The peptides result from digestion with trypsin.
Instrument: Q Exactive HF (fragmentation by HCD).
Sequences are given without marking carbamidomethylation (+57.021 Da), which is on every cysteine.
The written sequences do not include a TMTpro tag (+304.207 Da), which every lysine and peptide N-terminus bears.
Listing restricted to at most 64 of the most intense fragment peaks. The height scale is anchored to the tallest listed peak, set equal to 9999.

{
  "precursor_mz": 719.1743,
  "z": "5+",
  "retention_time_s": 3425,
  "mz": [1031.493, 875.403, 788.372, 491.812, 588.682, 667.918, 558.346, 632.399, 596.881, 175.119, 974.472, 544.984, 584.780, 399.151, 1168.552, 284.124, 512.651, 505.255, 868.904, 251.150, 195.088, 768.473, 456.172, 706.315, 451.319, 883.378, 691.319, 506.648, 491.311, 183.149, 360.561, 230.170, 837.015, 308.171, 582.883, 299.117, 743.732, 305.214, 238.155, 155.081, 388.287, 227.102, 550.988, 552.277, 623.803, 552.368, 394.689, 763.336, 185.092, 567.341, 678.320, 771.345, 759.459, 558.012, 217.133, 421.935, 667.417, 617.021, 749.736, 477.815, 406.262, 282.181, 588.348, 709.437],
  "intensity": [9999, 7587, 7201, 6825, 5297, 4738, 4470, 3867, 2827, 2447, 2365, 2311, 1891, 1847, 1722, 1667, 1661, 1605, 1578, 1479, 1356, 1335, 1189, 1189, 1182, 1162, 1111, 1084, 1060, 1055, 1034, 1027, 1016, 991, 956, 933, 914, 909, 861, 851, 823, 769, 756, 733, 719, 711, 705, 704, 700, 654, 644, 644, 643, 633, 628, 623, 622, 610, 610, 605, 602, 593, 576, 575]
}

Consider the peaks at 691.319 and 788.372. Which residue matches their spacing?
A residue mass of 97.053, that of proline (P), matches the observed gap of 97.053.

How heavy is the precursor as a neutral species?
The value is 3590.835 Da, the product of (m/z − 1.00728) and 5.

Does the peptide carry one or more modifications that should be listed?
Yes, record oxidation on M10.

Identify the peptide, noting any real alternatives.
TSGKPIAATM(ox)CIGPEGDLHGVSPGECAVR
Assignment confidence: 0.90
Competing matches: none close

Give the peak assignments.
- internal GP, 155.081
- y1, 175.119
- internal SP, 185.092
- internal HG, 195.088
- internal PE, 227.102
- internal LH, 251.150
- internal PIA, 282.181
- internal GPE, 284.124
- tag ion, 305.214
- internal LHG, 308.171
- y7++, 394.689
- internal PEGD, 399.151
- b1, 406.262
- b4++, 491.812
- y4, 505.255
- y11++, 584.780
- b6++, 596.881
- b7++, 632.399
- b8++, 667.918
- y6, 691.319
- b9-H2O++, 709.437
- y7-NH3, 771.345
- y7, 788.372
- y17++, 868.904
- y8, 875.403
- y9, 974.472
- y10, 1031.493
- y11, 1168.552

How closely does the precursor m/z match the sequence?
Compared with the calculated m/z (719.1701), the error amounts to +5.9 ppm.

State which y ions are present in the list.
y1, y4, y6, y7, y8, y9, y10, y11 and y17.

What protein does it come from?
Betaine--homocysteine S-methyltransferase 1 (Bhmt, O09171), residues 176 to 204; number of other genes with the same peptide: 1.